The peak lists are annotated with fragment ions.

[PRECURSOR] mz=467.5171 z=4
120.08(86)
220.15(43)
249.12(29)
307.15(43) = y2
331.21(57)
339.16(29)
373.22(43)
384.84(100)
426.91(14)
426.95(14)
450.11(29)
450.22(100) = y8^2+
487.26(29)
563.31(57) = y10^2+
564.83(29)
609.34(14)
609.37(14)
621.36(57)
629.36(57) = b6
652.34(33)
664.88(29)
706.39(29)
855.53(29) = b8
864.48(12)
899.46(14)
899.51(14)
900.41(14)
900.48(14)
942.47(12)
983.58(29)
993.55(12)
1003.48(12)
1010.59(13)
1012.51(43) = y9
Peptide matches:
#1 SKKDGLILIAGIVHDC(cam)K [probable, 90%]
Calculated monoisotopic mass: 1866.0397 Da | Error: -0.2 ppm | Cleavages seen: 5 of 16 | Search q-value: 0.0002 | Precursor neutral mass: 1866.039 Da

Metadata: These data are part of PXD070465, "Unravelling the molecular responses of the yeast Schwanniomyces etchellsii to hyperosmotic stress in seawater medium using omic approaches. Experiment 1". Sample conditions: organism: Schwanniomyces etchellsii; strain: CECT 11406; material: yeast cells. Enzyme: trypsin. Mass spectrometer used: TripleTOF 6600+.